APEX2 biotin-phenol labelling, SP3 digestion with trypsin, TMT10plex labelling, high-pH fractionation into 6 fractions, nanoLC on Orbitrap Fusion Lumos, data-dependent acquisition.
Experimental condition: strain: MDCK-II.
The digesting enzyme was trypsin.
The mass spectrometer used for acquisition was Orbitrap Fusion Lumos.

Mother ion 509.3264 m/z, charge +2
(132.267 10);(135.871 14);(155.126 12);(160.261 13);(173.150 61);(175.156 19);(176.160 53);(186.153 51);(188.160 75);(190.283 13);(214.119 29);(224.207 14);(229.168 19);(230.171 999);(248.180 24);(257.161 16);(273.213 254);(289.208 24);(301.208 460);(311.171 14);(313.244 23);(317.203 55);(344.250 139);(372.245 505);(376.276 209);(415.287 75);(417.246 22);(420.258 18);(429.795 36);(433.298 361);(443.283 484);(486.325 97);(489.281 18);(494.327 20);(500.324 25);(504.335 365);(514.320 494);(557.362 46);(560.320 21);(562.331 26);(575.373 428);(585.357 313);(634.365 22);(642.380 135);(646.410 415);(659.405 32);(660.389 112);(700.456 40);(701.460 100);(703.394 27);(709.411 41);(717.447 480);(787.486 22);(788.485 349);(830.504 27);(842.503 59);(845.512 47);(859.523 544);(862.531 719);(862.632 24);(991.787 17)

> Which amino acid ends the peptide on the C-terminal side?
The residue is lysine (K).

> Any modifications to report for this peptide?
Yes, the peptide is modified: a TMT 6/10/11-plex tag on the N-terminus and a TMT 6/10/11-plex tag on K7.

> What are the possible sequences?
[TMT6plex]-AAAAAGK[TMT6plex] [99%]

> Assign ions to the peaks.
[(214.119, "internal-AAA"), (230.171, "intact tag"), (273.213, "a1"), (301.208, "b1"), (344.250, "a2"), (372.245, "b2"), (376.276, "y1"), (415.287, "a3"), (433.298, "y2"), (443.283, "b3"), (486.325, "y3-H2O"), (500.324, "prec-H2O(2+)"), (504.335, "y3"), (514.320, "b4"), (557.362, "y4-H2O"), (575.373, "y4"), (585.357, "b5"), (642.380, "b6"), (646.410, "y5"), (717.447, "y6")]

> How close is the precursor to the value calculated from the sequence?
Referenced to the computed m/z of 509.3265, the error is -0.2 ppm.

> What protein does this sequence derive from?
Protocadherin-16 (DCHS1, A0A8I3NMG8), residues 120 to 126; the same sequence is also encoded elsewhere (other genes: 10).

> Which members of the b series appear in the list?
b1, b2, b3, b4, b5 and b6.